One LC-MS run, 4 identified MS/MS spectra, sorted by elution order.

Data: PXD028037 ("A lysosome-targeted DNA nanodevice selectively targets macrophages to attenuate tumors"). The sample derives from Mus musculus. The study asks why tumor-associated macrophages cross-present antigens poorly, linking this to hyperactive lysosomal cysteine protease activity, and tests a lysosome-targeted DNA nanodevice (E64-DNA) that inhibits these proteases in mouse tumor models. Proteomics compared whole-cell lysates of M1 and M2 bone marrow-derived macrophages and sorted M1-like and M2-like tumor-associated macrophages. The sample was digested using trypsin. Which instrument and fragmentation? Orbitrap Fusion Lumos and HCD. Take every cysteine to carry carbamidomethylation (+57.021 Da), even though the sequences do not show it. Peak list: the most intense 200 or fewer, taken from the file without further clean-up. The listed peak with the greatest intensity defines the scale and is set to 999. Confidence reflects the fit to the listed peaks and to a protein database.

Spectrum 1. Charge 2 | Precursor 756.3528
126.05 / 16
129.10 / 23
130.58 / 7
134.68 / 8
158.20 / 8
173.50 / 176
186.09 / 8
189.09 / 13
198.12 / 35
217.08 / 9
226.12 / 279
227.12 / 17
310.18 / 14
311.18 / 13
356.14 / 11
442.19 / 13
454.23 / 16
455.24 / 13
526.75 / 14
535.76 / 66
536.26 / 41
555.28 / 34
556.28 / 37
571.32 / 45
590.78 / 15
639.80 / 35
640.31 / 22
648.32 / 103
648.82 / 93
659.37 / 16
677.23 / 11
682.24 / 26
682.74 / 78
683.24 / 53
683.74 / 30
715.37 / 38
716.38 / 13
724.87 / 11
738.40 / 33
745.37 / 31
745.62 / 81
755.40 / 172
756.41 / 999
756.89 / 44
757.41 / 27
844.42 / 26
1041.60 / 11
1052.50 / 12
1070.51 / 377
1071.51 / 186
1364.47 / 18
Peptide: SEPQPEEGSPAAGQK (90%)
Peak assignments:
y11 1070.51
internal PQ 226.12
y11 iso1 1071.51
y13++ 648.32
y13++ iso1 648.82
y11++ 535.76
y6 571.32
y11++ iso1 536.26
y8 715.37
y13-NH3++ 639.80
internal PQ-CO 198.12
y9 844.42
y1-H2O 129.10
y13-NH3++ iso1 640.31
internal PQ iso1 227.12
y12-H2O++ 590.78
y11-H2O++ 526.75
a2 189.09
y8 iso1 716.38
b4 442.19
y11-H2O 1052.50
b2 217.08

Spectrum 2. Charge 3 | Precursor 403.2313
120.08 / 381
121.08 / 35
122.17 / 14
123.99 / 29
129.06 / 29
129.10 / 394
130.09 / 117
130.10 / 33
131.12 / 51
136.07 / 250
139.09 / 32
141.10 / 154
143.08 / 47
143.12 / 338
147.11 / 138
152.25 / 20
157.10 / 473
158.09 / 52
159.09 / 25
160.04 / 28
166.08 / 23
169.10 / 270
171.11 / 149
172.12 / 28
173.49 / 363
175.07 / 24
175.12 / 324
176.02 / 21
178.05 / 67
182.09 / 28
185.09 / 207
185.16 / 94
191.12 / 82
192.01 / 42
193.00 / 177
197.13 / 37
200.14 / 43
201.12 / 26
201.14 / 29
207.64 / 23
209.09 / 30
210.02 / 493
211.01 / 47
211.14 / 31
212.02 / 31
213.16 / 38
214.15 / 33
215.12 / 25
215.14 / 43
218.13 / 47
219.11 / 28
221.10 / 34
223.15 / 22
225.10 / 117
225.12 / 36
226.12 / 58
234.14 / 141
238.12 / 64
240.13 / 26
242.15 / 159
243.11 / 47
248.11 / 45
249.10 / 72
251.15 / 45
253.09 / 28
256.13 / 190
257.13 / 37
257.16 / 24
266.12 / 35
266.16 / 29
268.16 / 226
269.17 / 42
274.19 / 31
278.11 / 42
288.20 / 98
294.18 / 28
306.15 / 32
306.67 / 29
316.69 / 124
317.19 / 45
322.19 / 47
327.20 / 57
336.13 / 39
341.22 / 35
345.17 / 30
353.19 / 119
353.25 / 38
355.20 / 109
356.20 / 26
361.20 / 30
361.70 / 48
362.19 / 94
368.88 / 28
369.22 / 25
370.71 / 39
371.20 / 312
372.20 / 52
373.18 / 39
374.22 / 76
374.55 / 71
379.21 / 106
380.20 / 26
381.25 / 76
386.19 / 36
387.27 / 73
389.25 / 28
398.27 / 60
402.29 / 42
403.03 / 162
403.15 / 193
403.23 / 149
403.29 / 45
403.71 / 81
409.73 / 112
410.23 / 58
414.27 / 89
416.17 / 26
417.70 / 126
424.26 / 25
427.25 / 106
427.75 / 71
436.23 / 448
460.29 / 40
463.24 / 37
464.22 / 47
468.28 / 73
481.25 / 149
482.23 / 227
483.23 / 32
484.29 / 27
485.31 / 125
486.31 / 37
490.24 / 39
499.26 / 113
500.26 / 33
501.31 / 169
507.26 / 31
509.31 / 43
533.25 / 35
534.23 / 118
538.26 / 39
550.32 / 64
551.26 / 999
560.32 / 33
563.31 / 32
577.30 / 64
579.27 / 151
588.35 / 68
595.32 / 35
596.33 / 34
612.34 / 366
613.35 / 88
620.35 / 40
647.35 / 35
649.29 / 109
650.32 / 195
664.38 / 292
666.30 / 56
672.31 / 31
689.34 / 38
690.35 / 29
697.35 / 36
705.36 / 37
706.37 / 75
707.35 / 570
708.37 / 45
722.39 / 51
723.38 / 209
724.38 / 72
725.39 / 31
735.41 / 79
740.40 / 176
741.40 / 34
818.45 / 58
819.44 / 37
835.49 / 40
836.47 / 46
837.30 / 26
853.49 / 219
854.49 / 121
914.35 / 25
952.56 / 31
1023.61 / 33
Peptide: SPAVLQLQHSK (99%)
Peak assignments:
a2 157.10
y1-H2O 129.10
y5 612.34
y3 371.20
y4-NH3 482.23
internal PAV 268.16
y7 853.49
y6-NH3 723.38
b2 185.09
b3 256.13
y6 740.40
y4-H2O 481.25
precursor+++ 403.23
y2 234.14
y1 147.11
y7 iso1 854.49
y3-H2O 353.19
y1-NH3 130.09
y4 499.26
b4 355.20
internal LQH 379.21
y7++ 427.25
y6-NH3++ 362.19
y5 iso1 613.35
y10+++ 374.22
internal PAVL 381.25
b5 468.28
y6-NH3 iso1 724.38
y7++ iso1 427.75
y10+++ iso1 374.55
b3-H2O 238.12
a4 327.20
y3 iso1 372.20
y6-H2O 722.39
y6-H2O++ 361.70
y7-NH3 836.47
internal PAVLQ 509.31
internal PAV iso1 269.17
y6++ 370.71
b3 iso1 257.13
y5-NH3 595.32
internal VLQ 341.22
y6 iso1 741.40
y1-H2O iso1 130.10
y4 iso1 500.26
y4-NH3 iso1 483.23
internal QLQH 507.26
y8 952.56
y6-NH3 iso2 725.39
y5++ 306.67
b4 iso1 356.20
Looks chimeric with: AAYNLVR, charge 2, m/z 403.73; its peaks: b2 143.08, y1 175.12, y2 274.19, y3 387.27, y4 501.31, y5 664.38, y6 735.41

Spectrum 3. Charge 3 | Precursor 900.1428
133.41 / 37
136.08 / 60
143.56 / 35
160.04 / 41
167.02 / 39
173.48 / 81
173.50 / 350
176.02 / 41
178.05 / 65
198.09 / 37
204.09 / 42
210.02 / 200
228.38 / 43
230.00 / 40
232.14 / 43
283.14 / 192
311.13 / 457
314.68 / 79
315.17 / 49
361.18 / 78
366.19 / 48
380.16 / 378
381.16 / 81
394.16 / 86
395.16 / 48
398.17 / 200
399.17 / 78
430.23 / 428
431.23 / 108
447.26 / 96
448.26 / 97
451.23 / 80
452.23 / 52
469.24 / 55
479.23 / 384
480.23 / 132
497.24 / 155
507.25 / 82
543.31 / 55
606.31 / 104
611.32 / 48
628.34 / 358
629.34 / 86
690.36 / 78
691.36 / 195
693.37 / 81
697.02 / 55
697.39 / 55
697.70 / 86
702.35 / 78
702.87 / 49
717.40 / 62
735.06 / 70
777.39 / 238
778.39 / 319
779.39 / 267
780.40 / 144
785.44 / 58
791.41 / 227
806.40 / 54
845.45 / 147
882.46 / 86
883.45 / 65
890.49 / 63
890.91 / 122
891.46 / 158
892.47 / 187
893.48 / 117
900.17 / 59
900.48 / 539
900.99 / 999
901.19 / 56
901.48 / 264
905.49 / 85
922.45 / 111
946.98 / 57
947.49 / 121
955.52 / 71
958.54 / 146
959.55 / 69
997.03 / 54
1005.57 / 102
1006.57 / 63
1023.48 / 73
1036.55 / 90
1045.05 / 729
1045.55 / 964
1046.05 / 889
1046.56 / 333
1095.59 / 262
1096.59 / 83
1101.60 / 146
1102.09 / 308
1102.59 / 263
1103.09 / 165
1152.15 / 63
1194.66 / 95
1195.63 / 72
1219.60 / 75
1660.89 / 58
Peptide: [Gln->pyro-Glu]-QAGASVLPVETEAQEHVVAQKLPGEK (90%)
Peak assignments:
y19++ iso1 1045.55
y19++ iso2 1046.05
y19++ 1045.05
b4 311.13
y4 430.23
b6-H2O 479.23
b5-H2O 380.16
y19++ iso3 1046.56
b5 398.17
a4 283.14
b6 497.24
y20++ 1101.60
b6-H2O iso1 480.23
y17++ iso1 947.49
y4 iso1 431.23
y22++ 1194.66
b11 1036.55
y16++ 882.46
b5-H2O iso1 381.16
b5 iso1 399.17
b13-NH3 1219.60
y17++ 946.98
y5 543.31
a6 469.24
y3-H2O 315.17
internal QEH 395.16
Looks chimeric with: TEYLVVHLQGSLVEGR, charge 2, m/z 900.49; its peaks: y2 232.14, y3 361.18, b3 394.16, b4 507.25, y8 845.45, y9 958.54, y10 1095.59

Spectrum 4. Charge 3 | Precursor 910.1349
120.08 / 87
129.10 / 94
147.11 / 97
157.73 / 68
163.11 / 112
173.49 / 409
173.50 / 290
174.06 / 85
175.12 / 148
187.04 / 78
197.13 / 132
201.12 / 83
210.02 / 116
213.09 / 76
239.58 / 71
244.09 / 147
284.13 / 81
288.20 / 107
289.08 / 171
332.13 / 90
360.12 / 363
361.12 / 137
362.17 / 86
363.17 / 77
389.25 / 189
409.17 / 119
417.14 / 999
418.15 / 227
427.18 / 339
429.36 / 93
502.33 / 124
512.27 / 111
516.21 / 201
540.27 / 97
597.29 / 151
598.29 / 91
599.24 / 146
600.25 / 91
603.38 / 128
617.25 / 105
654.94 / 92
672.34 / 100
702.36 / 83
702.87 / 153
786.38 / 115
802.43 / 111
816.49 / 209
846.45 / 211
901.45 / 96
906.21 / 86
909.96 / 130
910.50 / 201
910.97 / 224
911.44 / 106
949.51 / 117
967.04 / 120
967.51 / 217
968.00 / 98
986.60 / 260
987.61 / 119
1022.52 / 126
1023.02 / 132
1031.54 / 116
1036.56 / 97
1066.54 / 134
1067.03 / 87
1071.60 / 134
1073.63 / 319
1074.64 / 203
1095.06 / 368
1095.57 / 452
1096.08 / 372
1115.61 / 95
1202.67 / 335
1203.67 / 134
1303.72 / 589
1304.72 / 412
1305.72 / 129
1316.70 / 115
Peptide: [Gln->pyro-Glu]-QLSDLGAQLESSISPSDKAEAISALSK (90%)
Peak assignments:
y22++ iso1 1095.57
y22++ 1095.06
b4 427.18
b6 597.29
y20-NH3++ iso1 1023.02
a2 197.13
y20-NH3++ 1022.52
b4-H2O 409.17
y13 1316.70
y16++ 802.43
b5 540.27
y1 147.11
y18-H2O++ 901.45
y1-H2O 129.10
b6 iso1 598.29
y4-NH3++ 201.12
y14++ 702.36